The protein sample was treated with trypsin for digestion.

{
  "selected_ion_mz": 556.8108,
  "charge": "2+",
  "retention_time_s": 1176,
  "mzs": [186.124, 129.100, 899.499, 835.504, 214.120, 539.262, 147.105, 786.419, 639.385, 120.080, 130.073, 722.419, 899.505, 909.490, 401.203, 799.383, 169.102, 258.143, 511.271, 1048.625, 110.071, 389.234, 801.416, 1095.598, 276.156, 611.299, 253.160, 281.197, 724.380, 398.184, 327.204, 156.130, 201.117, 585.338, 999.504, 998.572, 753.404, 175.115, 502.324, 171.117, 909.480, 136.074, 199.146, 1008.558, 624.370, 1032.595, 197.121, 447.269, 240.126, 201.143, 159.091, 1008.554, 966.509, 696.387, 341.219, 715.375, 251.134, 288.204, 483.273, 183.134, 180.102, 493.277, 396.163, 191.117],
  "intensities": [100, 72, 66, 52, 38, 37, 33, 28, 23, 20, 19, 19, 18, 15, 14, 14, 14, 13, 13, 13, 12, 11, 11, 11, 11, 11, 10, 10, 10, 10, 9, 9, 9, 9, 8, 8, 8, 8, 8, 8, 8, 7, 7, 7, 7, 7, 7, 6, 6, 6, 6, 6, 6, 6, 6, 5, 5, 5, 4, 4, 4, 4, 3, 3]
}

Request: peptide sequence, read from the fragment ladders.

At charge 2+, a precursor m/z of 556.8108 gives a neutral mass of 1111.607 Da.

Series: y; read from: C-terminus; start: water plus a proton (19.018):
y2 276.156: +257.138 = a gap that fits E + K, or R + T (order open)
y3 389.234: +113.078 = L/I
y4 502.324: +113.090 = L/I
y5 639.385: +137.061 = H
y6 786.419: +147.034 = M(+15.99)
y7 899.499: +113.080 = L/I
y8 998.572: +99.073 = V
MH+ exceeds the last y ion by 114.04, corresponding to N

b ladder, read from the N-terminal end, beginning with a proton (1.007):
b2 214.120: +213.113 = a gap that fits G + R, or N + V (order open)
b3 327.204: +113.084 = L/I
b5 611.299: +284.095 = a gap that fits H + M(+15.99) (order open)
b6 724.380: +113.081 = L/I
b8 966.509: +242.129 = a gap that fits E + L/I, or K + N (order open)
From the last b ion up to MH+ less water: 128.09 = K

Given the precursor mass, the b ion at 966.509 and the y ion at 276.156 break bonds that are 129.04 apart: E

Peptide match NVLM(ox)HIIEK; calc. mass 1111.606 Da. Telling L from I takes more than these masses.

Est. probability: 0.99
Annotation: 276.156 [y2], 389.234 [y3], 502.324 [y4], 639.385 [y5], 786.419 [y6], 899.499 [y7], 998.572 [y8], 214.120 [b2], 327.204 [b3], 611.299 [b5], 724.380 [b6], 966.509 [b8], 258.143 [y2-H2O], 722.419 [y6-CH4SO], 835.504 [y7-CH4SO], 186.124 [a2], 696.387 [a6], 398.184 [internal LM(ox)H], 493.277 [internal HIIE], 511.271 [internal LM(ox)HI], 110.071 [immonium H]